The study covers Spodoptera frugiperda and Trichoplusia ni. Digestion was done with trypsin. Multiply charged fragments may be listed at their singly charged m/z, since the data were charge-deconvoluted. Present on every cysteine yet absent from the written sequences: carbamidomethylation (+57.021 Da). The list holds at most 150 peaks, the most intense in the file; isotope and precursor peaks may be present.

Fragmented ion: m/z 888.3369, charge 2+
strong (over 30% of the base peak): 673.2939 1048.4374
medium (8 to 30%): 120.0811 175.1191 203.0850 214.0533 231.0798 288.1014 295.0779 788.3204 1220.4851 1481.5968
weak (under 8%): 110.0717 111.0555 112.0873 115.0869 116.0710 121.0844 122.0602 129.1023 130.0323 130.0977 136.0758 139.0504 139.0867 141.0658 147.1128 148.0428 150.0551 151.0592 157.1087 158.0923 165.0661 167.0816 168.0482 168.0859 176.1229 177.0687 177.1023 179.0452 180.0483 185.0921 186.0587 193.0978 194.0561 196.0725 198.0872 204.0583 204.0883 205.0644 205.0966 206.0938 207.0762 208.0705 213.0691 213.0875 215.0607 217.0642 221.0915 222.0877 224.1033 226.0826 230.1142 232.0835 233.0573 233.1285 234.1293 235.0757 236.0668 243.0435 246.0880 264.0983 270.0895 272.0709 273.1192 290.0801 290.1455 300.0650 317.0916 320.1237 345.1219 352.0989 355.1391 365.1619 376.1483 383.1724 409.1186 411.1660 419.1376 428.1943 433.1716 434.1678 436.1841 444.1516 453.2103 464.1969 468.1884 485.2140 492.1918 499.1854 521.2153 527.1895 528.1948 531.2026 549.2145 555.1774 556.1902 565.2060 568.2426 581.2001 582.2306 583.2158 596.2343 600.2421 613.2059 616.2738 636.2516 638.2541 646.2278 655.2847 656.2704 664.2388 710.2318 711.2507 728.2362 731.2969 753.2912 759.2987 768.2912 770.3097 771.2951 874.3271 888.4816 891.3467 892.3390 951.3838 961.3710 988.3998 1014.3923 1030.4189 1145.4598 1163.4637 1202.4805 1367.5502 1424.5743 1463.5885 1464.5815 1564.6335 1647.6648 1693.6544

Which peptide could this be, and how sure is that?
M(ox)M(ox)GGFGDPYDGYYDR
ID confidence: confident, 99%

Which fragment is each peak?
imm(R-NH3) (112.0873) | imm(F) (120.0811) | imm(F) iso1 (121.0844) | imm(Y) (136.0758) | y_1-H2O (157.1087) | y_1-NH3 (158.0923) | y_1 (175.1191) | y_1 iso1 (176.1229) | int(M(ox)G-CO) (177.0687) | int(GF-CO) (177.1023) | int(DP-CO) (185.0921) | int(GY-CO) (193.0978) | int(M(ox)G) (205.0644) | int(GF) (205.0966) | int(DP) (213.0875) | int(GY) (221.0915) | b_2-CH4SO (231.0798) | b_2-CH4SO iso1 (232.0835) | y_2-NH3 (273.1192) | b_3-CH4SO (288.1014) | y_2 (290.1455) | b_2 (295.0779) | int(FGD) (320.1237) | b_4-CH4SO (345.1219) | b_3 (352.0989) | int(DPY) (376.1483) | b_4 (409.1186) | int(GDPY) (433.1716) | y_3-NH3 (436.1841) | y_3 (453.2103) | b_5-CH4SO (492.1918) | int(YDGY) (499.1854) | a_5 (528.1948) | b_6-CH4SO (549.2145) | b_5 (556.1902) | y_9++ (582.2306) | int(PYDGY) (596.2343) | b_6 (613.2059) | y_4 (616.2738) | y_5-H2O (655.2847) | y_5-NH3 (656.2704) | b_7-CH4SO (664.2388) | y_5 (673.2939) | b_7-H2O (710.2318) | b_7 (728.2362) | int(PYDGYY) (759.2987) | y_6-H2O (770.3097) | y_6-NH3 (771.2951) | y_6 (788.3204) | y_7 (951.3838) | y_8-H2O (1030.4189) | y_8 (1048.4374) | y_9-H2O (1145.4598) | y_9 (1163.4637) | y_10-H2O (1202.4805) | y_10 (1220.4851) | y_11 (1367.5502) | y_12 (1424.5743) | y_13-H2O (1463.5885) | y_13-NH3 (1464.5815) | y_13 (1481.5968) | y_14-CH4SO (1564.6335)

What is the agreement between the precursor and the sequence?
The theoretical m/z is 888.3374, which gives an error of -0.6 ppm.

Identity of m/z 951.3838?
It is y_7 at m/z 951.3838: the last 7 residues (YDGYYDR), charge 1+.

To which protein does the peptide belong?
RNA-binding protein lark isoform X1 (LOC118271581, A0A2H1VW38, Spodoptera frugiperda), residues 217 to 231.